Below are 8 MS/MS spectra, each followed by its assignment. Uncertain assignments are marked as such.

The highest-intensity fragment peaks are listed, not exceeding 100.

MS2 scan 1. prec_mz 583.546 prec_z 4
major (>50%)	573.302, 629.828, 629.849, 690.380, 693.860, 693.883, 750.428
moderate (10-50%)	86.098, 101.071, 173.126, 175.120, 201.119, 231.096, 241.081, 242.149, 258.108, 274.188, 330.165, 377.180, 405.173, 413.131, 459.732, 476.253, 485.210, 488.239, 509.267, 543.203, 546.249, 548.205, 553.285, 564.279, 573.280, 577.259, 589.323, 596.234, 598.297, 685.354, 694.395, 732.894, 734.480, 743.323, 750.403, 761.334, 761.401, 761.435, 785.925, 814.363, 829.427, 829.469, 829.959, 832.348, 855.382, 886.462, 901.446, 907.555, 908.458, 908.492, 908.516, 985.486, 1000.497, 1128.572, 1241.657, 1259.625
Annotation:
175.12: y1
274.19: y2
459.73: y7^2+
509.27: y8^2+
573.30: y9^2+
629.85: y10^2+
693.86: y11^2+
750.40: y12^2+
785.93: y13^2+
886.46: y15^2+
330.17: b3
761.33: b7
901.45: y7-NH3
1000.50: y8-NH3
1128.57: y9-NH3
1241.66: y10-NH3
685.35: y11-NH3^2+
743.32: b7-H2O
814.36: b8-H2O
173.13: a2
231.10: internal ET
242.15: internal LQ
86.10: immonium L/I
101.07: immonium Q
Top hit: SLETENSALQLQVTEREEVR [secure, 99%]
Modified residues: none
Molecular formula: C96H163N29O38
Calculated monoisotopic mass: 2330.1714 Da
Explained intensity: 47%
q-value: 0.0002
From protein: Lamin-B1 (LMNB1, P20700)
Organism: Homo sapiens
Order not fixed by the main ion series: S1-E3, T4-E5, N6-S7, T14-E18

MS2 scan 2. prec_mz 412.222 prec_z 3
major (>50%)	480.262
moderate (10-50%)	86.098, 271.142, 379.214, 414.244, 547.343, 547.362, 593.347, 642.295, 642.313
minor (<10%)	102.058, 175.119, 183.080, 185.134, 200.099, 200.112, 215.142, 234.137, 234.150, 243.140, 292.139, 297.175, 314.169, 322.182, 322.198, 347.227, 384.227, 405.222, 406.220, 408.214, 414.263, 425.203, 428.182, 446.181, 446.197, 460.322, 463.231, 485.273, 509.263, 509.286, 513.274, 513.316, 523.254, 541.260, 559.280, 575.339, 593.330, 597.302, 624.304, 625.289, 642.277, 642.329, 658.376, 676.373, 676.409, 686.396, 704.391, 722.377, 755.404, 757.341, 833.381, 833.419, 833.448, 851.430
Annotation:
175.12: y1
322.18: y2
379.21: y3
480.26: y4
593.35: y5
297.18: y5^2+
722.38: y6
851.43: y7
271.14: b3
384.23: b4
513.27: b5
642.31: b6
755.40: b7
463.23: y4-NH3
575.34: y5-H2O
833.42: y7-H2O
509.26: y9-H2O^2+
183.08: b2-NH3
624.30: b6-H2O
625.29: b6-NH3
243.14: a3
485.27: a5
406.22: precursor-H2O^3+
215.14: internal LT
86.10: immonium L/I
Top hit: AQALEELTGFR [probable, 90%]
Modified residues: none
Molecular formula: C54H87N15O18
Calculated monoisotopic mass: 1233.6354 Da
Explained intensity: 51%
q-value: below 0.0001
From protein: Proliferation marker protein Ki-67 (MKI67, P46013)
Organism: Homo sapiens
Order not fixed by the main ion series: A1-A3

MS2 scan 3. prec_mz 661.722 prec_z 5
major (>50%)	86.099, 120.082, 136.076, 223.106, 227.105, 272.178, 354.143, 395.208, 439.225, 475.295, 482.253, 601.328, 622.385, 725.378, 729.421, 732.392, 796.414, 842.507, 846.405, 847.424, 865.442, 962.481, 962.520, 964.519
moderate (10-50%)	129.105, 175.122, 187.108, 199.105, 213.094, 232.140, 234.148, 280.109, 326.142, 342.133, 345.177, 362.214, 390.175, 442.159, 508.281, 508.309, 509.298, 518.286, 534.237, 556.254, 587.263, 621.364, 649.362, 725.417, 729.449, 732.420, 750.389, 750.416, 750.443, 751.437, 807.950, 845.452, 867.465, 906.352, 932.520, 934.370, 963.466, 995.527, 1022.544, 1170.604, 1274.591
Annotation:
234.15: y2
475.30: y4
725.38: y6
796.41: y7
867.47: y8
1274.59: y11
439.23: b4
649.36: b6
750.42: b7
1170.60: b10
345.18: y3-NH3
732.39: b7-H2O
86.10: immonium L/I
120.08: immonium F
136.08: immonium Y
Top hit: ITHSPLTIC(+57.02)FPEYTGANKYDEAASYIQSK [probable, 90%]
Modified residues: carbamidomethylation on C9
Molecular formula: C148H222N36O48S
Calculated monoisotopic mass: 3303.5758 Da
Explained intensity: 25%
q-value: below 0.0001
From protein: Guanine nucleotide-binding protein G(i) subunit alpha-2 (GNAI2, P04899)
Organism: Homo sapiens
Order not fixed by the main ion series: I1-S4, P5-L6, I8-F10, P11-K18, Y19-E21, S24-Y25, I26-Q27, S28-K29

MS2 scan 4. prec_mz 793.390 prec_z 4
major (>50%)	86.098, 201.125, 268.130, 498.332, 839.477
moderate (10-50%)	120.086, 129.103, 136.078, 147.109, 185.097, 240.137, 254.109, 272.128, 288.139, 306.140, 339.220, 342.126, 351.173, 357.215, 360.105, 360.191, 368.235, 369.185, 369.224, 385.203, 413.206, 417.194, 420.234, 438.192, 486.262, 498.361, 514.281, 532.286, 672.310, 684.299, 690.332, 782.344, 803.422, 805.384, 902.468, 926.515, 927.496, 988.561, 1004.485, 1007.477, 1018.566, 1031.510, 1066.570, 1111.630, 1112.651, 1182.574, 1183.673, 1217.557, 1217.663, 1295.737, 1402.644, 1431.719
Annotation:
498.33: y4
839.48: y7
420.23: y7^2+
1111.63: y10
1295.74: y12
1007.48: y18^2+
1402.64: y25^2+
368.24: y3-NH3
129.10: a2
272.13: internal PSS
360.11: internal DDE
86.10: immonium L/I
Top hit: GVIPSSLFLQDDEDDDELAGKSPEDLPLR [uncertain, 60%]

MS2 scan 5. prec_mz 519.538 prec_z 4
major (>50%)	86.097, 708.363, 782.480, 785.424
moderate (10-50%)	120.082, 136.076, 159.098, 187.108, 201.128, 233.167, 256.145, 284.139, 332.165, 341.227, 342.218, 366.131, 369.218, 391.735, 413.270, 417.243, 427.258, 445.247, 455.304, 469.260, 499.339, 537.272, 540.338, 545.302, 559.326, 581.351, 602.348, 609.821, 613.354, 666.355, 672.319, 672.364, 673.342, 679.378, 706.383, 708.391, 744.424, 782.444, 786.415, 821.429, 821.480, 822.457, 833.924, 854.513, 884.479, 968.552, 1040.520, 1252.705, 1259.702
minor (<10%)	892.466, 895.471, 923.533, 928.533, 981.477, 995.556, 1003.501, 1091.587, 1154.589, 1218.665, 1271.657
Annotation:
499.34: y4
782.48: y6
391.74: y6^2+
427.26: y7^2+
609.82: y10^2+
666.36: y11^2+
413.27: b4
744.42: b7
366.13: internal SYD
445.25: internal LPAY
86.10: immonium L/I
136.08: immonium Y
Top hit: ISVLPAYLSYDAPWPVRK [probable, 90%]
Modified residues: none
Molecular formula: C100H151N23O25
Calculated monoisotopic mass: 2074.1251 Da
Explained intensity: 29%
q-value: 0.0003
From protein: Cleavage and polyadenylation specificity factor subunit 1 (CPSF1, Q10570)
Organism: Homo sapiens
Order not fixed by the main ion series: I1-L4, P5-Y7, S9-D11, P13-W14, P15-K18

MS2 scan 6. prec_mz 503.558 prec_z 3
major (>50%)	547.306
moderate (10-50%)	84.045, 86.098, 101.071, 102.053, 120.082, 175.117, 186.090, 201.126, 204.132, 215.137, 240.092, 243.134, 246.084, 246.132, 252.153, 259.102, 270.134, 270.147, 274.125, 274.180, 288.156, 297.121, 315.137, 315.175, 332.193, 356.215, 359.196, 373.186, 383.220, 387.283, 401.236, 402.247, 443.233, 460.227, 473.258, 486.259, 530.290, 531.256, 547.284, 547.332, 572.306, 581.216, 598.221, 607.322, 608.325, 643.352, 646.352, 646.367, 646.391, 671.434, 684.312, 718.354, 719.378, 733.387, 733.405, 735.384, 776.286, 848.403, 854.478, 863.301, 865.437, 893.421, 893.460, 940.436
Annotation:
175.12: y1
547.31: y4
646.37: y5
733.41: y6
893.42: y7
863.30: b7
315.18: y5-NH3^2+
297.12: b3-H2O
598.22: b5-H2O
84.05: immonium E-H2O
86.10: immonium L/I
101.07: immonium Q
Top hit: EGQWDC(+57.02)SVC(+57.02)LVR [probable, 90%]
Modified residues: carbamidomethylation on C6 and carbamidomethylation on C9
Molecular formula: C62H97N19O21S2
Calculated monoisotopic mass: 1507.6548 Da
Explained intensity: 25%
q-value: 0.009
From protein: E3 SUMO-protein ligase RanBP2 (RANBP2, P49792)
Organism: Homo sapiens
Order not fixed by the main ion series: E1-D5, C9-V11

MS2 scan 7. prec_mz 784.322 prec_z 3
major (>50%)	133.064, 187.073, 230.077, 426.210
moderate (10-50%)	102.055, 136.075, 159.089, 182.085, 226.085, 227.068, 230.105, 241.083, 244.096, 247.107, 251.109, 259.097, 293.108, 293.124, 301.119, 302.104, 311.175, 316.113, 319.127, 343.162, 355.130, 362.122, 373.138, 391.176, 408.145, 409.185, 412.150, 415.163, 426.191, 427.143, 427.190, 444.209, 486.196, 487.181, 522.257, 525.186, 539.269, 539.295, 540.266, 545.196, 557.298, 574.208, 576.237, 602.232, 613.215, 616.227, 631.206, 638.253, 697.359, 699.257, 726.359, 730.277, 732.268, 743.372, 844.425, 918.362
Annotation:
319.13: y3
576.24: y6
230.08: b2
343.16: b3
444.21: b4
557.30: b5
743.37: b6
844.43: b7
244.10: y2-H2O
301.12: y3-H2O
487.18: y5-H2O
730.28: y8-H2O
426.19: b4-H2O
427.19: b4-NH3
540.27: b5-NH3
726.36: b6-NH3
316.11: internal EGE
373.14: internal EGDA
102.06: immonium E
159.09: immonium W
Top hit: DNLTLWTSENQGDEGDAGEGEN [probable, 90%]
Modified residues: none
Molecular formula: C94H139N27O44
Calculated monoisotopic mass: 2349.9469 Da
Explained intensity: 33%
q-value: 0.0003
From protein: 14-3-3 protein beta/alpha (YWHAB, P31946)
Organism: Homo sapiens
Order not fixed by the main ion series: D1-N2, S8-D16, A17-E19, G20-N22

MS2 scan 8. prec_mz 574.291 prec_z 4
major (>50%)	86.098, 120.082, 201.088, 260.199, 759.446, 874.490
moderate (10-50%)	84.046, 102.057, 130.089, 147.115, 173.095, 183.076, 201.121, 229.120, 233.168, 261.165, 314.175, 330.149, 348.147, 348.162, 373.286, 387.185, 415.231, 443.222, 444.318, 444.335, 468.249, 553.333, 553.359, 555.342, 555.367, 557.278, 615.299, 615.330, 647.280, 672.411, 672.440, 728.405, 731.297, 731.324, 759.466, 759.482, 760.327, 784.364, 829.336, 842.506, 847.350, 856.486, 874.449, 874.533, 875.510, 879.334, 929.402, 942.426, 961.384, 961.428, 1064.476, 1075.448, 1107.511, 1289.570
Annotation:
147.12: y1
260.20: y2
373.29: y3
444.32: y4
672.44: y6
759.47: y7
874.49: y8
201.09: b2
348.16: b3
961.43: b18^2+
130.09: y1-NH3
555.34: y5-H2O
856.49: y8-H2O
615.33: y12-NH3^2+
183.08: b2-H2O
330.15: b3-H2O
443.22: b4-H2O
557.28: b5-H2O
1289.57: b12-H2O
102.06: a1
173.10: a2
229.12: internal LD
314.18: internal EAL
84.05: immonium E-H2O
86.10: immonium L/I
120.08: immonium F
Top hit: EAFLNTEDKGDSLDSVEALIK [probable, 90%]
Modified residues: none
Molecular formula: C99H160N24O38
Calculated monoisotopic mass: 2293.1325 Da
Explained intensity: 52%
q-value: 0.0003
From protein: Spectrin alpha chain, non-erythrocytic 1 (SPTAN1, Q13813)
Organism: Homo sapiens
Order not fixed by the main ion series: E1-A2, L4-L13, V16-E17

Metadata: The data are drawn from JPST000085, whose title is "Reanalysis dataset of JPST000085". In terms of species, the sample is from Homo sapiens. enzyme=trypsin. Instrument for these spectra: TripleTOF 5600.